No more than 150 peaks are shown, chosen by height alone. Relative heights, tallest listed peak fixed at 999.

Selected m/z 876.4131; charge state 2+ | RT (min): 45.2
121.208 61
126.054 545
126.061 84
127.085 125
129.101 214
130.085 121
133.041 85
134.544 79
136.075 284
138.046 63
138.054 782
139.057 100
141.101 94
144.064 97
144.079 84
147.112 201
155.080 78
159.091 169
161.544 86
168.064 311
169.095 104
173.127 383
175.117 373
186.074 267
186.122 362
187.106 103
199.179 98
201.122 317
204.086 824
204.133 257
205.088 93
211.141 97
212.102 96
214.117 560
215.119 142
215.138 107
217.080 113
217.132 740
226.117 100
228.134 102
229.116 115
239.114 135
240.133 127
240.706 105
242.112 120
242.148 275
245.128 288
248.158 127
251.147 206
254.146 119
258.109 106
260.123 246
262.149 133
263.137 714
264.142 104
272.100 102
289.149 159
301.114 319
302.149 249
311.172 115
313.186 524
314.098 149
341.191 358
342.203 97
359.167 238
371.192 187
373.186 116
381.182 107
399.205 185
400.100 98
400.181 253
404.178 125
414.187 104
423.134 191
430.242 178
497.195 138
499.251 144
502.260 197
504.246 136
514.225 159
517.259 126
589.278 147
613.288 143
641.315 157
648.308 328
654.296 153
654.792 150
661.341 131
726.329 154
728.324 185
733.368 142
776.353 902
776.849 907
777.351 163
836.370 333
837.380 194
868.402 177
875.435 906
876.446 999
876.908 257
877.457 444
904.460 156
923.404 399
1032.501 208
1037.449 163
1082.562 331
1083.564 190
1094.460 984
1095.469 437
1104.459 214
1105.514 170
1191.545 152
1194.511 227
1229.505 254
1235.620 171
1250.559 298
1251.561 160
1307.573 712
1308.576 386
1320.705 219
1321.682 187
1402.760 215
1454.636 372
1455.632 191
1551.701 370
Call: SLPFGGVGNSGMGSYHGK (prob. 99%)
Calculated mass: 1750.8097 Da | Backbone bonds with an ion: 13 of 17 | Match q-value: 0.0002 | Source protein: Aldehyde dehydrogenase, dimeric NADP-preferring (ALDH3A1, P30838) | Position in protein: 399-416 | Protein's organism: Homo sapiens | Specificity: one end was not made by the enzyme | Order not shown by the fragments: S1-L2, G6-V7, G11-M12, G13-S14
Matched peaks:
129.10 y1-H2O
130.09 y1-NH3
136.08 immonium Y
147.11 y1
173.13 a2
186.12 y2-H2O
187.11 y2-NH3
201.12 b2
204.13 y2
214.12 internal GGV
215.12 internal GGV iso1
302.15 internal PFG
341.19 y3
502.26 b5
504.25 y4
648.31 y6
654.30 y14^2+
654.79 y14^2+ iso1
776.35 y16^2+
776.85 y16^2+ iso1
777.35 y16^2+ iso2
836.37 y8
837.38 y8 iso1
923.40 y9
1037.45 y10
1094.46 y11
1095.47 y11 iso1
1250.56 y13
1251.56 y13 iso1
1307.57 y14
1308.58 y14 iso1
1454.64 y15
1455.63 y15 iso1
1551.70 y16

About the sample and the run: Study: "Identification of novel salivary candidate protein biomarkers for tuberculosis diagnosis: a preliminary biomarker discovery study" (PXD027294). Taxonomy: Homo sapiens. The enzyme used for digestion was trypsin. Instrument used: Q Exactive. Fragmentation used: HCD.